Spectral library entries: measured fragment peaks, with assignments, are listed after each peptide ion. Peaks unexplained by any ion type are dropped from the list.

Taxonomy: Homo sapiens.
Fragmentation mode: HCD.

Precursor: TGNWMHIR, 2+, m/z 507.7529
110.0722 , 3 = Imm-H
131.0822 , 15 = a2
159.0768 , 25 = b2
159.0921 , 18 = Imm-W
172.0717 , 2 = GN internal
175.1194 , 39 = y1
255.1083 , 2 = b3-H2O
269.1076 , 4 = MH internal
273.1169 , 24 = b3
288.2030 , 31 = y2
301.1308 , 3 = NW internal
363.1808 , 11 = y5-NH3++
371.6942 , 15 = y5++
408.2326 , 3 = y3-NH3
411.6903 , 3 = b7-H2O++
420.2015 , 5 = y6-NH3++
425.2629 , 66 = y3
428.7172 , 14 = y6++
431.2059 , 3 = a4
442.1739 , 3 = b4-NH3
448.7141 , 11 = y7-NH3++
457.2287 , 28 = y7++
459.1975 , 6 = b4
498.7475 , 9 = p-H2O++
499.2343 , 24 = p-NH3++
539.2793 , 3 = y4-NH3
556.3038 , 100 = y4
727.3011 , 5 = b6
742.3827 , 60 = y5
856.4272 , 26 = y6
913.4491 , 14 = y7
ID confidence: 99%